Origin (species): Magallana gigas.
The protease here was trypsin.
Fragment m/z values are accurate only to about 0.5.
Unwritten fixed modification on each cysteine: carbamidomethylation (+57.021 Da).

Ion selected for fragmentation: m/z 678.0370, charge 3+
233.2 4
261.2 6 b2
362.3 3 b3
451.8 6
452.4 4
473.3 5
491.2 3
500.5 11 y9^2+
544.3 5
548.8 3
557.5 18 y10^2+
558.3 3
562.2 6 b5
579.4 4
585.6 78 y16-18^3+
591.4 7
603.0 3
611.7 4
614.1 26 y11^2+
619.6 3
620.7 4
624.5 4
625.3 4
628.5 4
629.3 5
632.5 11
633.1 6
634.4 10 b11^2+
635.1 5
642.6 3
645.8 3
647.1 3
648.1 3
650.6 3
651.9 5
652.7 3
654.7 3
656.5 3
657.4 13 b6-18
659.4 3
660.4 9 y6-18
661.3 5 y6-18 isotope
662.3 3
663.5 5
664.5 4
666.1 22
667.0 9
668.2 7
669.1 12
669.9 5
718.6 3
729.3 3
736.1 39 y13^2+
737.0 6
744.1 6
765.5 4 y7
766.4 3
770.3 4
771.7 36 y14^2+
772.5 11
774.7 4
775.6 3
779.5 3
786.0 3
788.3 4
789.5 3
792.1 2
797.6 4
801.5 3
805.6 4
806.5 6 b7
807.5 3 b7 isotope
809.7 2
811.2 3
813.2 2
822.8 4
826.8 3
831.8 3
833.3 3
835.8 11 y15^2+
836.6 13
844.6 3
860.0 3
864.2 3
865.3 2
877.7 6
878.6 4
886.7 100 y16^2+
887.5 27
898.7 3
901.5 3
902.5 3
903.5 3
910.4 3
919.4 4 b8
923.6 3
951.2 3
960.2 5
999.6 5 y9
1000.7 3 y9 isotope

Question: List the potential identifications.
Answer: LFTEAIMINPHSALLYAK (prob. 99%)

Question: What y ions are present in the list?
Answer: y7, y9, y10, y11, y13, y14, y15 and y16.

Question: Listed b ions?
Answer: b2, b3, b5, b7, b8 and b11.

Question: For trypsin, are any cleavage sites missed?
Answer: No.